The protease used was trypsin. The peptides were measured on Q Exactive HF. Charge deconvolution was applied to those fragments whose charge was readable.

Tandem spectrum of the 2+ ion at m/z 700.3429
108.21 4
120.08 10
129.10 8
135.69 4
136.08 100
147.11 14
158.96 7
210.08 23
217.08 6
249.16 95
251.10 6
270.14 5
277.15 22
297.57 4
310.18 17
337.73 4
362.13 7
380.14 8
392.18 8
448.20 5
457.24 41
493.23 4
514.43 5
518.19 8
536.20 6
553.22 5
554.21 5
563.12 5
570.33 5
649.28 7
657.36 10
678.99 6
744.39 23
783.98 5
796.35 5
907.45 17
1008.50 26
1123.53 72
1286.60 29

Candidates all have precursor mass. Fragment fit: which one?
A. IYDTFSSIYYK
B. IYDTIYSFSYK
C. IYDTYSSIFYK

C.

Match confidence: 99%
Marked peaks: y1 = 147.11, y2 = 310.18, y3 = 457.24, y4 = 570.33, y5 = 657.36, y6 = 744.39, y7 = 907.45, y8 = 1008.50, y9 = 1123.53, y10 = 1286.60, b2 = 277.15, b3 = 392.18, b4 = 493.23, y1-H2O = 129.10, a2 = 249.16, internal DT = 217.08, internal YS = 251.10, internal YDT-H2O = 362.13, internal YDT = 380.14, F immonium = 120.08, Y immonium = 136.08